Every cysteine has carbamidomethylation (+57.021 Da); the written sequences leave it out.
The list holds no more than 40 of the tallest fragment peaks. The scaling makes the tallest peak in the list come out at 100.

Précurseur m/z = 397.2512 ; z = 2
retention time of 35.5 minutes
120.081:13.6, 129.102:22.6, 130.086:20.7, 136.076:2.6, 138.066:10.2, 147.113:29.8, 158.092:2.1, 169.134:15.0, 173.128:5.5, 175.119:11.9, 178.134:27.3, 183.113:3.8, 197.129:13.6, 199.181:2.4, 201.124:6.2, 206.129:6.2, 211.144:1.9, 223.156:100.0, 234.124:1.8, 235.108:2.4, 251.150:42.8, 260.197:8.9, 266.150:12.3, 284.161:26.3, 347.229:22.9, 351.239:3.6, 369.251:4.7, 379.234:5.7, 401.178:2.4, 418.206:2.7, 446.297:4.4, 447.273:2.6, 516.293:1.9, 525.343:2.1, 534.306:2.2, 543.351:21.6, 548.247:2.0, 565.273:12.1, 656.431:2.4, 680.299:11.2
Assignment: HIPVSLK
Conf.: 99%
Other possibilities: none
Molecular formula: C37H64N10O9
Calculated monoisotopic mass: 792.4858 Da
Mass error: +2.6 ppm
Cleavages seen: 6 of 6
Source protein: Lipoprotein, putative (TDE_1072, Q73NT0)
Precursor neutral mass: 792.488 Da
Assignments:
129.102 → y1-H2O
130.086 → y1-NH3
147.113 → y1
169.134 → int. PV-CO
173.128 → int. SL-CO
183.113 → int. SL-H2O
197.129 → int. PV
201.124 → int. SL
211.144 → int. IP
223.156 → a2
251.150 → b2
260.197 → y2
266.150 → int. PVS-H2O
284.161 → int. PVS
347.229 → y3
446.297 → y4
447.273 → b4
516.293 → b5-H2O
525.343 → y5-H2O
534.306 → b5
543.351 → y5
656.431 → y6

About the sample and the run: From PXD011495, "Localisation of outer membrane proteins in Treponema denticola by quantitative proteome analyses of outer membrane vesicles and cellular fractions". Source organism: Treponema denticola ATCC 35405. Enzymatic digestion was performed using trypsin. Fragmentation was carried out by HCD, with Q Exactive as the instrument.